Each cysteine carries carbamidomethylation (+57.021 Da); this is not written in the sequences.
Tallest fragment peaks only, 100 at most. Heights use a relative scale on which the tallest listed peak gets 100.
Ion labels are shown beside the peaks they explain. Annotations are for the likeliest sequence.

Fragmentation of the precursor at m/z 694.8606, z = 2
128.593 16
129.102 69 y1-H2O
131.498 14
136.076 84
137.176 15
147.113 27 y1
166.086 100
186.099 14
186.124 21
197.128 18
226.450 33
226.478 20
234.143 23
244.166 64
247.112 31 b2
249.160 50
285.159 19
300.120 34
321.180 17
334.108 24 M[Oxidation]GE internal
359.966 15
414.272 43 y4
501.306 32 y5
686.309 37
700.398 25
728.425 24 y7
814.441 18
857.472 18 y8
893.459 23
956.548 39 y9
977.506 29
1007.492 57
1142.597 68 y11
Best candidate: VM[Oxidation]GEVENISPGLK, 0.99
Molecular formula: C59H101N15O21S
Precursor mass error: +3.5 ppm
Explained intensity: 33%
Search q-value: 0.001
Neutral mass: 1387.707 Da
Residues the ladder does not order: V1-M2, G3-E4, N7-I8, P10-L12

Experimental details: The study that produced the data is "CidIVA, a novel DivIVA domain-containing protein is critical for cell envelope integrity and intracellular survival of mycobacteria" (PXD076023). The sample: organism: Mycobacterium smegmatis; material: cell lysate immunoprecipitate; treatment: anti-FLAG pull-down; time: 12 h growth. The protease here was trypsin. Instrument: orbitrap; fragmentation: HCD.